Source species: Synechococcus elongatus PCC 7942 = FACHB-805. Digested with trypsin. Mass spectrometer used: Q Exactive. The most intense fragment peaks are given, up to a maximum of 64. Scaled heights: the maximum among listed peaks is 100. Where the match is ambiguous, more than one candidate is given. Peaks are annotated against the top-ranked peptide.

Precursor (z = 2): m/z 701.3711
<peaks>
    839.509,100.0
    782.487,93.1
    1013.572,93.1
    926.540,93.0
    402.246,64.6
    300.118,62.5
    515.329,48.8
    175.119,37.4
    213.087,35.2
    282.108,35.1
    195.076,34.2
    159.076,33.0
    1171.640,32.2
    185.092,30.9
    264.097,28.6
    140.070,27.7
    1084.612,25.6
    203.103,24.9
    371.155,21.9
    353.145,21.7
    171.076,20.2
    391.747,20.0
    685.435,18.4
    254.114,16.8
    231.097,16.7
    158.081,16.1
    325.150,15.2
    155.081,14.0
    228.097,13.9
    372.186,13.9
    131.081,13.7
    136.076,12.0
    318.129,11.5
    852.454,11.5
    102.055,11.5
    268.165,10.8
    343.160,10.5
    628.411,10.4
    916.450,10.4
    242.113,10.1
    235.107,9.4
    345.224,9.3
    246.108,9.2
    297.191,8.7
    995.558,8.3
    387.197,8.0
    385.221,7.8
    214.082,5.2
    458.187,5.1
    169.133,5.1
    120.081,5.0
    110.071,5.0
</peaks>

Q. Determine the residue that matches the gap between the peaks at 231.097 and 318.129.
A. The gap equals 87.032 and corresponds to serine (S), which has a residue mass of 87.032.

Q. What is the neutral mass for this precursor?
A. Neutral mass: 1400.728 Da; formula: (m/z − 1.00728) × 2.

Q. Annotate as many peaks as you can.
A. 175.119 is y1; 345.224 is y3; 402.246 is y4; 515.329 is y5; 628.411 is y6; 685.435 is y7; 782.487 is y8; 391.747 is y8++; 839.509 is y9; 926.540 is y10; 1013.572 is y11; 1084.612 is y12; 1171.640 is y13; 231.097 is b2; 318.129 is b3; 385.221 is y4-NH3; 995.558 is y11-H2O; 213.087 is b2-H2O; 300.118 is b3-H2O; 371.155 is b4-H2O; 458.187 is b5-H2O; 102.055 is a1; 203.103 is a2; 131.081 is SA-CO internal; 155.081 is GP internal; 159.076 is SA internal; 228.097 is SAS-H2O internal; 242.113 is SGP internal; 246.108 is SAS internal; 268.165 is PGL internal

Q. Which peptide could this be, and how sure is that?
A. ETSASSGPGLLGGLR
Chance of being right: 0.99

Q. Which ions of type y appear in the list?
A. y1, y3, y4, y5, y6, y7, y8, y9, y10, y11, y12 and y13.

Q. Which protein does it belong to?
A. CheA signal transduction histidine kinases, no good domain identification (Synpcc7942_2438, Q31KF1), residues 119 to 133.